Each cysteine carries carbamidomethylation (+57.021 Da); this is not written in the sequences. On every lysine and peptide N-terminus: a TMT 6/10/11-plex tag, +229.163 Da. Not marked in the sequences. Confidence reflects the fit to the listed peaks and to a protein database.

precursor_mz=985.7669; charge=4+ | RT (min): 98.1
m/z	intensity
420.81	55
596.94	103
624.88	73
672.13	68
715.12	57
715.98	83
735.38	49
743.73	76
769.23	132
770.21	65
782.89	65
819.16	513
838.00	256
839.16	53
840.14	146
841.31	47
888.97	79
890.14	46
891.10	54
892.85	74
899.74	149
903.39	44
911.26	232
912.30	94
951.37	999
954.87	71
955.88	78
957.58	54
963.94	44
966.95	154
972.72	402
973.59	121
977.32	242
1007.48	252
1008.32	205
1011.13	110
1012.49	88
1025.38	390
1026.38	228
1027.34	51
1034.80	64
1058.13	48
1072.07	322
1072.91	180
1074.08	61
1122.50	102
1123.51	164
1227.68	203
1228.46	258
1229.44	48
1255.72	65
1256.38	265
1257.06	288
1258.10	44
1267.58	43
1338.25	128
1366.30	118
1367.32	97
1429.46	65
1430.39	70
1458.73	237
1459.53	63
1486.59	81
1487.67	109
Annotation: 951.37 (y15(2+)), 1072.07 (y17(2+)), 1227.68 (y20(2+)), 819.16 (y20(3+)), 1256.38 (y21(2+)), 1366.30 (y23(2+)), 972.72 (y25(3+)), 769.23 (b5), 1486.59 (b13), 899.74 (b16(2+)), 963.94 (b17(2+)), 954.87 (b17-18(2+)), 911.26 (b7 or y23(3+)), 1007.48 (y16(2+) or y7-18), 1025.38 (y7 or b8), 1122.50 (y18(2+) or b9), 770.21 (b5+i)
Peptide: LQQGLAANPSGYGPLTELPDWSFADGRPAPPMK
Reliability: 90%
Competing matches: -
Formula: C173[13C]8H277N43[15N]2O51S
Monoisotopic mass: 3939.0395 Da
Error: -0.3 ppm
Explained intensity: 47%
Backbone bonds with an ion: 8 of 32
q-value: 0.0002
Source protein: Large ribosomal subunit protein mL52 (Mrpl52, Q9D0Y8)
Residues: 28-60
Observed mass: 3939.038 Da

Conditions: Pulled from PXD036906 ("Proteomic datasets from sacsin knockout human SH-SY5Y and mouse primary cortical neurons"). Organism: Mus musculus. The protein sample was treated with trypsin for digestion. Spectra were acquired by CID fragmentation. The fragment scans are low resolution (about ±0.5 m/z).